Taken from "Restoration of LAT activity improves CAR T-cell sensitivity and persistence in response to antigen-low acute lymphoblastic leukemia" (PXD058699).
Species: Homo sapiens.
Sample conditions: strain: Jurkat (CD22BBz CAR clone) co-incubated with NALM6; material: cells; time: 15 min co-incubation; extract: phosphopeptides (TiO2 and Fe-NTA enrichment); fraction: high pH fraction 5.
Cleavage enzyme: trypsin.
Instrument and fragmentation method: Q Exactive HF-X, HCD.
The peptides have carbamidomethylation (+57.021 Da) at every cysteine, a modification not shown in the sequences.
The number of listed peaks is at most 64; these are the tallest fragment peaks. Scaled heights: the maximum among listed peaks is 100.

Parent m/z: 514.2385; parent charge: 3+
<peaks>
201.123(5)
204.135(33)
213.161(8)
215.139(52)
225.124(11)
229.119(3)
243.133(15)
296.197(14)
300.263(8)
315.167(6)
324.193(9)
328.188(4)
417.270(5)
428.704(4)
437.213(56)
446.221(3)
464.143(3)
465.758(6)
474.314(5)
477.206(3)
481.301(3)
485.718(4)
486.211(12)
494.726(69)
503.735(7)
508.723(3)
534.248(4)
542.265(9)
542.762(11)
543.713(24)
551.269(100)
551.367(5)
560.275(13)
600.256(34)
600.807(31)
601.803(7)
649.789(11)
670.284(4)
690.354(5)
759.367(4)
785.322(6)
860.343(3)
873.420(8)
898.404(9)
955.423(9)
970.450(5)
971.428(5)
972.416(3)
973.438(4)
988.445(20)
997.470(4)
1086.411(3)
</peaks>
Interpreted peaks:
ion	m/z
y2 +GK	204.14
y5 +SNE	534.25
y6 +R	690.35
y9 +DNS[Phospho]	1086.41
y9^2	543.71
y10^2 +L	600.26
y11^2 +V	649.79
b2 +EL	243.13
y3-H2O	315.17
y7-H3PO4	759.37
y8-H3PO4	873.42
y8-H3PO4^2	437.21
y9-H3PO4	988.45
y9-H3PO4^2	494.73
y10-H3PO4^2	551.27
y11-H3PO4^2	600.81
b2-H2O	225.12
b3-H2O	324.19
a2	215.14
LD-CO internal	201.12
LV internal	213.16
LD internal	229.12
VLD internal	328.19
Shortlist:
  ELVLDNS[Phospho]RSNEGK 95%
Modifications: phosphorylation on S7
Monoisotopic mass: 1539.6930 Da
Precursor error: +0.4 ppm
Explained intensity: 74%